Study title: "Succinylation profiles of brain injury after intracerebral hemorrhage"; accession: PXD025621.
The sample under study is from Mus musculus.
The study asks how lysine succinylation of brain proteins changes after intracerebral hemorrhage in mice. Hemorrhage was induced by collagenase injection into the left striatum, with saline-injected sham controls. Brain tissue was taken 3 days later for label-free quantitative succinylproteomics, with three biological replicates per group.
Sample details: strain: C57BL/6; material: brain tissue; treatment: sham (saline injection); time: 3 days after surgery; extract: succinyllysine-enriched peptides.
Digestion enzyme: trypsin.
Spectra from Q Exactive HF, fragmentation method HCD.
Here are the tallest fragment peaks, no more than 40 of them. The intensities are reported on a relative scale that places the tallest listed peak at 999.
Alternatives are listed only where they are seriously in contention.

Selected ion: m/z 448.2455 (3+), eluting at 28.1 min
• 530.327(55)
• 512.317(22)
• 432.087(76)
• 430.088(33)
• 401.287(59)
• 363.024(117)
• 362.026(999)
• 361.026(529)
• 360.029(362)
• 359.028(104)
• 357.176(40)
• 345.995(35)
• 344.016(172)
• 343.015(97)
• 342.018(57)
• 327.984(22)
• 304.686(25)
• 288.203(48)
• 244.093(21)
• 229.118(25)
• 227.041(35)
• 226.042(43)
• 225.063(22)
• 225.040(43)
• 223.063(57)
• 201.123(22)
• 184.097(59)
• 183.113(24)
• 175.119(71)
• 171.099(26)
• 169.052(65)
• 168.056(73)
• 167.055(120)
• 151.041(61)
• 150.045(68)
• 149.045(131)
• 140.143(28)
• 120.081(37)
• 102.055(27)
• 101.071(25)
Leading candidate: LDQVEK(succ)ELLR, fairly confident, 90%
Mods: succinylation on K6
Molecular formula: C58H99N15O21
Monoisotopic mass: 1341.7140 Da
Mass error: +0.5 ppm
Share of listed intensity explained: 10%
Backbone bonds with an ion: 6 of 9
From protein: ATP synthase peripheral stalk subunit OSCP, mitochondrial (Atp5po, Q9DB20)
Position in protein: 55-64
Measured neutral mass: 1341.715 Da
Stretches of unproven order: L1-D2, V4-K6
Peak annotations:
• 530.327(55) [y4+]
• 512.317(22) [y4-H2O+]
• 432.087(76) [unknown]
• 430.088(33) [unknown]
• 401.287(59) [y3+]
• 363.024(117) [unknown]
• 362.026(999) [unknown]
• 361.026(529) [unknown]
• 360.029(362) [unknown]
• 359.028(104) [unknown]
• 357.176(40) [b3+]
• 345.995(35) [unknown]
• 344.016(172) [unknown]
• 343.015(97) [unknown]
• 342.018(57) [unknown]
• 327.984(22) [unknown]
• 304.686(25) [unknown]
• 288.203(48) [y2+]
• 244.093(21) [unknown]
• 229.118(25) [b2+]
• 227.041(35) [unknown]
• 226.042(43) [unknown]
• 225.063(22) [unknown]
• 225.040(43) [unknown]
• 223.063(57) [unknown]
• 201.123(22) [a2+]
• 184.097(59) [unknown]
• 183.113(24) [unknown]
• 175.119(71) [y1+]
• 171.099(26) [unknown]
• 169.052(65) [unknown]
• 168.056(73) [unknown]
• 167.055(120) [unknown]
• 151.041(61) [unknown]
• 150.045(68) [unknown]
• 149.045(131) [unknown]
• 140.143(28) [unknown]
• 120.081(37) [unknown]
• 102.055(27) [Imm-E]
• 101.071(25) [Imm-Q]